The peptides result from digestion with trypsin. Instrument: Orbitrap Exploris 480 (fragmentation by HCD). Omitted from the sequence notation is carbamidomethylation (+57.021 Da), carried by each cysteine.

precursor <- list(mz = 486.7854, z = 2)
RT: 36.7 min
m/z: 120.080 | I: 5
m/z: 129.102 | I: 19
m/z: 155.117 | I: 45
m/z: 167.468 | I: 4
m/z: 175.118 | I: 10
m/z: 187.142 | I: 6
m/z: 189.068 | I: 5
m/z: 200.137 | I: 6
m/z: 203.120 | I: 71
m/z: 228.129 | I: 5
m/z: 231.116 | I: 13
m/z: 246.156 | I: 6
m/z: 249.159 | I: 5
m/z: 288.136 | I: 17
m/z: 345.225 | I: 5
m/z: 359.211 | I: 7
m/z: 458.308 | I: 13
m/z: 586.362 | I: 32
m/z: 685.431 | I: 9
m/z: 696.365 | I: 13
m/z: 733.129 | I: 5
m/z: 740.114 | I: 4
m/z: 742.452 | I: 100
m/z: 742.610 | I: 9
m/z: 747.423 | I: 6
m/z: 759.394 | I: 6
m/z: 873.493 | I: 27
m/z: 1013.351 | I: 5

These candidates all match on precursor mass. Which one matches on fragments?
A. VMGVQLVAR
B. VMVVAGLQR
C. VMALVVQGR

A, peptide VMGVQLVAR. b and y ions with a match: 10 for A, 4 for B and 4 for C.

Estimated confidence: 0.99
Peaks accounted for: y1 at 175.12, int MG at 189.07, a2 at 203.12, b2 at 231.12, y2 at 246.16, b3 at 288.14, y3 at 345.23, y4 at 458.31, y5 at 586.36, y6 at 685.43, y7 at 742.45, y8 at 873.49